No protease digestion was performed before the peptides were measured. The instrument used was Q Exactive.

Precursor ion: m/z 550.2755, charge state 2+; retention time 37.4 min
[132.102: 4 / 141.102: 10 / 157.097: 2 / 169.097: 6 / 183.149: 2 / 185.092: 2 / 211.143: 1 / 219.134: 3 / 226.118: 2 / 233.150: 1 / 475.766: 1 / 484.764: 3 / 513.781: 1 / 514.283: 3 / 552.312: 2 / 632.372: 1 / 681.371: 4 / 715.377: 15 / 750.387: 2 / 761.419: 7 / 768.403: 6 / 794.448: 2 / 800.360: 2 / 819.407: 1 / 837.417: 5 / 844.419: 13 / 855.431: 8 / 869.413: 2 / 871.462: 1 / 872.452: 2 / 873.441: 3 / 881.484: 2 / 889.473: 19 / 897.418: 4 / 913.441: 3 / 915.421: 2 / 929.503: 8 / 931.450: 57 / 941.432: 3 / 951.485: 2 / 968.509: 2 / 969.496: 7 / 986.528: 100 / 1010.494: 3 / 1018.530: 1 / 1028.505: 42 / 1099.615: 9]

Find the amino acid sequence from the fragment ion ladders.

Precursor: m/z 550.2755; charge: 2+; neutral mass: 1098.536 Da.

Series: y; read from: C-terminus; start: water plus a proton (19.018):
y1 132.102: +113.084 = L/I
y2 233.150: +101.048 = T
y4 552.312: +319.162 = tentatively R + Y, order unknown
y5 715.377: +163.065 = Y
y6 844.419: +129.042 = E
y7 931.450: +87.031 = S
y8 1028.505: +97.055 = P
Last y ion to MH+: 71.04 = A

Reading, N- to C-terminus: APSEY<gap 319.162>TL (unresolved stretches are given as masses). Any L could be I.

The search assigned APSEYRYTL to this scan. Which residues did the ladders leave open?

RY weighs 319.164, for the gap of 319.162.
The peptide's calculated mass is 1098.535 Da.

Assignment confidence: 99%
Peak annotations: 132.102 -> y1 | 141.102 -> a2 | 157.097 -> PS-28 internal | 169.097 -> b2 | 185.092 -> PS internal | 233.150 -> y2 | 552.312 -> y4 | 715.377 -> y5 | 844.419 -> y6 | 913.441 -> y7-18 | 931.450 -> y7 | 1010.494 -> y8-18 | 1028.505 -> y8
Probably mixed in: IPQERGLSSL (2+), giving 211.143 -> b2 | 219.134 -> y2 | 632.372 -> y6 | 681.371 -> b6 | 761.419 -> y7 | 794.448 -> b7 | 881.484 -> b8 | 889.473 -> y8 | 968.509 -> b9 | 986.528 -> y9